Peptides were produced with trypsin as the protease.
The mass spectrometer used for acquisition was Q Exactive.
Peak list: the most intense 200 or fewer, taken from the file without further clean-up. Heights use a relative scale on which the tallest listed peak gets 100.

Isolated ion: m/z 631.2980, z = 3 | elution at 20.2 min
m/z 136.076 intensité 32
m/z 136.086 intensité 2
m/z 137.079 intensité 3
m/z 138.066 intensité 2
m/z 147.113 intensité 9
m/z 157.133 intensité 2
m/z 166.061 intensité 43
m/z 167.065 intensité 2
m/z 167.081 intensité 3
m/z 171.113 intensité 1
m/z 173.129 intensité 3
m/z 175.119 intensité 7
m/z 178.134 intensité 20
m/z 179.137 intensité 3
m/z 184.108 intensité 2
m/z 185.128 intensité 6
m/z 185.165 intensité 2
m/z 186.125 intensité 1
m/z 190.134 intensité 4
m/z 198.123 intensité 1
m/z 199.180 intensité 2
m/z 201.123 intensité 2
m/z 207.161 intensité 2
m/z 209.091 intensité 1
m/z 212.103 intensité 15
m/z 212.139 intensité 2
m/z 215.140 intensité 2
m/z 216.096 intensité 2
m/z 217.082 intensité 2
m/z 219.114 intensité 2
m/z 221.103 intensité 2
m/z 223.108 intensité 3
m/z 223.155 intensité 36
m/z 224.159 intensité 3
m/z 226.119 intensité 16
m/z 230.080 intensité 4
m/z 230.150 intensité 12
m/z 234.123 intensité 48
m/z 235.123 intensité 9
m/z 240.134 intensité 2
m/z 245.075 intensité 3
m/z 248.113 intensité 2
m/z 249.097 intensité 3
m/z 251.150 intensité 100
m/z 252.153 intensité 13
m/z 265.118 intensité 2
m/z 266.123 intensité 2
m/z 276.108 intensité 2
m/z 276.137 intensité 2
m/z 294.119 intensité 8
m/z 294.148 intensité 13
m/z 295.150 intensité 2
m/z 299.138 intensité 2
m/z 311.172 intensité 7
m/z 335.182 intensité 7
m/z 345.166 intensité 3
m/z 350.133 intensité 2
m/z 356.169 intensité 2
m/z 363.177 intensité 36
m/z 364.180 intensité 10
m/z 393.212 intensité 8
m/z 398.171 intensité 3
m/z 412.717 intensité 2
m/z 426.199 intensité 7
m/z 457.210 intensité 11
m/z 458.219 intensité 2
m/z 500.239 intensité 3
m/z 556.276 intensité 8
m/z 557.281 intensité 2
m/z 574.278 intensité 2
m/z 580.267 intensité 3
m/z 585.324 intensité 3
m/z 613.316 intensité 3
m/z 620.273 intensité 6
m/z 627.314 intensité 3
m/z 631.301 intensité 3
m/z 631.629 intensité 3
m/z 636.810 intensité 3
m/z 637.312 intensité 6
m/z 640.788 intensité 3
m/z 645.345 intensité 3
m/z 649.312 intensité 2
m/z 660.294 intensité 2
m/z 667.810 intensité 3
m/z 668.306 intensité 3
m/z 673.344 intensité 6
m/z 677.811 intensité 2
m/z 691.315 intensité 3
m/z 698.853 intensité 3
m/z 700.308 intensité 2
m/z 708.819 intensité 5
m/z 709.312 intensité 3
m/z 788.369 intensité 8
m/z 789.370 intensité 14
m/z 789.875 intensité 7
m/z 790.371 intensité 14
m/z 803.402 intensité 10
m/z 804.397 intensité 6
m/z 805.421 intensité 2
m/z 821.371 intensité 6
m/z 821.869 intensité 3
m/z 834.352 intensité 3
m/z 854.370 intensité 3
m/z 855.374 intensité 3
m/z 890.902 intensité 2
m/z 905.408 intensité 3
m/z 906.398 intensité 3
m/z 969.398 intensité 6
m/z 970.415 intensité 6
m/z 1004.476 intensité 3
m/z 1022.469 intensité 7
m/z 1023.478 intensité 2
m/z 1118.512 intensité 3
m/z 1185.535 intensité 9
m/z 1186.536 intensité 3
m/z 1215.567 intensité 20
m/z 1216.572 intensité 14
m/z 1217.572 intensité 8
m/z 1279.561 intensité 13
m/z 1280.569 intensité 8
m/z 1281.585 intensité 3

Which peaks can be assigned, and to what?
y1 147.113, y2 294.148, y3 457.210, y4 620.273, y5 691.315, y6 854.370, y7 969.398, y10 1279.561, y11(2+) 708.819, y13(2+) 821.371, b2 251.150, b5 613.316, b7(2+) 412.717, b11(2+) 636.810, y2-64 230.150, y2-18 276.137, y3-64 393.212, y4-64 556.276, y5-64 627.314, y6-64 790.371, y7-64 905.408, y8-64 1004.476, y9-64 1118.512, y10-64 1215.567, y11-17(2+) 700.308, y13-64(2+) 789.370, a2 223.155, a5 585.324, parent(3+) 631.301, PNV internal 311.172, DYA internal 350.133, HPQ internal 363.177, YAY internal 398.171, PNVD internal 426.199, HPQH internal 500.239, PNVDYA internal 660.294, PQHPNV internal 673.344, Y immonium 136.076, Y immonium 13C 137.079, a2 13C 224.159, b2 13C 252.153, y2 13C 295.150, HPQ internal 13C 364.180, y4-64 13C 557.281, y13-64(2+) 13C 789.875, y13(2+) 13C 821.869, y6 13C 855.374, y10-64 13C 1216.572, y10-64 13C2 1217.572, y10 13C 1280.569

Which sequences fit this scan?
LHPQHPNVDYAYYM[Oxidation]K
Est. probability: 99%
Other contenders: -

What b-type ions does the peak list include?
b2, b5, b7 and b11.